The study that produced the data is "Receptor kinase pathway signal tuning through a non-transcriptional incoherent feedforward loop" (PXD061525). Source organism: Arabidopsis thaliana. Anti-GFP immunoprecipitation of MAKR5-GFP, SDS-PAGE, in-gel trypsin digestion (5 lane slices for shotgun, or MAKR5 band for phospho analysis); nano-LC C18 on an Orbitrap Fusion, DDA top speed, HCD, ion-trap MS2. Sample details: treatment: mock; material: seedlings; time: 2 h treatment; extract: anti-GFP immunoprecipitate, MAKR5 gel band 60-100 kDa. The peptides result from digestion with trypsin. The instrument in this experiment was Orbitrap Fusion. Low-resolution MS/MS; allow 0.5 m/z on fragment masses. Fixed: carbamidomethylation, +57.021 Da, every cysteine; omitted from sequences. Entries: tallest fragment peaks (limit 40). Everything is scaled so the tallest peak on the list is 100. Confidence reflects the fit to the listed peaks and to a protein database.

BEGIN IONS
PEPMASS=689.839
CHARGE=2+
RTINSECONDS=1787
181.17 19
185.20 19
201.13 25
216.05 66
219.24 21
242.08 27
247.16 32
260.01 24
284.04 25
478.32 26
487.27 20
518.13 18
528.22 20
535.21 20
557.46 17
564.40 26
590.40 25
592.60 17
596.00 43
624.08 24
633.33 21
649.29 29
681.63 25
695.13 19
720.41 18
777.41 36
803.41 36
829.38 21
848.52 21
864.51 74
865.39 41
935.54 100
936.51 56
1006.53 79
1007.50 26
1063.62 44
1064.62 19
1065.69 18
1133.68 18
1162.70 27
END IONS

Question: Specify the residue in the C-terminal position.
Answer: That is arginine (R).

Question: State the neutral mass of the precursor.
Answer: Computed: 1377.663 Da. Method: (m/z − 1.00728) × 2.

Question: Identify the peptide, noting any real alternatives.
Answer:
  GSDLAASGAGNGFVR (prob. 99%)

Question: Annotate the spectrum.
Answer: 478.32 [y4]; 649.29 [y6]; 720.41 [y7]; 777.41 [y8]; 864.51 [y9]; 935.54 [y10]; 1006.53 [y11]; 260.01 [b3]; 242.08 [b3-H2O]; 487.27 [a6]; 865.39 [y9 isotope]; 936.51 [y10 isotope]; 1007.50 [y11 isotope]

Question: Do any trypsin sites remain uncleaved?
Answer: Missed sites: 0.